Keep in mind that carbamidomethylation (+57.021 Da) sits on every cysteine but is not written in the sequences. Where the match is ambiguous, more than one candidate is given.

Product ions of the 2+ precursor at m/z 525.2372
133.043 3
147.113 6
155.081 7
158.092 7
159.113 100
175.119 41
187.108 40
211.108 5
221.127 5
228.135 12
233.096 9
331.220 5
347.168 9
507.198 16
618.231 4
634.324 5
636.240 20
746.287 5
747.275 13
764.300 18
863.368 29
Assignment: SVVQECGDR
Assignment confidence: 0.99
Modified residues: only the fixed ones
Theoretical neutral mass: 1048.4608 Da
Precursor mass error: -0.9 ppm
Share of listed intensity explained: 88%
Backbone bonds with an ion: 6 of 8
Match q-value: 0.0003
Protein: AIG1-type G domain-containing protein (LOC100147160, A0A3Q2GW83)
Protein positions: 155-163
Species: Equus caballus
Neutral mass: 1048.460 Da
Order taken from the database: S1-V2, G7-D8
Fragment assignments: 133.043 [imm(C(cam))], 158.092 [y1-NH3], 159.113 [a2], 175.119 [y1], 187.108 [b2], 228.135 [internal VQ], 347.168 [y3], 507.198 [y4], 618.231 [y5-H2O], 636.240 [y5], 746.287 [y6-H2O], 747.275 [y6-NH3], 764.300 [y6], 863.368 [y7]

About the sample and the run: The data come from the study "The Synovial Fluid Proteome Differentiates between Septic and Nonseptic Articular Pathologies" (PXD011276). In terms of species, the sample is from Equus caballus. The sample: material: synovial fluid; health: healthy; collection: post mortem, abattoir; extract: ProteoMiner low-abundance protein enrichment, on-bead tryptic digest. Proteins were subjected to digestion with trypsin. The data come from Q Exactive.